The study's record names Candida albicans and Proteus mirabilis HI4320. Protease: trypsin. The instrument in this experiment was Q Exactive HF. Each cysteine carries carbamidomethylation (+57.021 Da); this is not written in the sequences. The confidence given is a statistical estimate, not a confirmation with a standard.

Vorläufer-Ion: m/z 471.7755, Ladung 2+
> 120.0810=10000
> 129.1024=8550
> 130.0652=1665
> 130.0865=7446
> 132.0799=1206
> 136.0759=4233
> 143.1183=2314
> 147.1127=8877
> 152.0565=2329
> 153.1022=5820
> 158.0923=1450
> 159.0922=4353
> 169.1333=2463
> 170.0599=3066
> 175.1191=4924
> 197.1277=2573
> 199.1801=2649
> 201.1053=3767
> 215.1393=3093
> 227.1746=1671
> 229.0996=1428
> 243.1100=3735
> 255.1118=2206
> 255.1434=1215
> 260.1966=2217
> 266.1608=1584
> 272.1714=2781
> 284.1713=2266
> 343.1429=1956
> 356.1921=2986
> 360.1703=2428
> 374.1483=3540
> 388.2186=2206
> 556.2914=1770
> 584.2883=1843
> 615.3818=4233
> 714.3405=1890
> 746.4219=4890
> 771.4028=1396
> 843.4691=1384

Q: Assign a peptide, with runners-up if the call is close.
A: VPMNQLLK (99%)

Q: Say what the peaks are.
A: y1-H2O (129.10), y1-NH3 (130.09), y1 (147.11), a2 (169.13), b2 (197.13), y2 (260.20), internal-PMN (343.14), internal-NQL (356.19), internal-MNQ (374.15), internal-PMNQL (584.29), y5 (615.38), y6 (746.42), y7 (843.47)

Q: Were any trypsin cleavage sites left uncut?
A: None were missed.

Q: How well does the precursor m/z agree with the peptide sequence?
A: The m/z should be 471.7757 in theory, so the error is -0.4 ppm.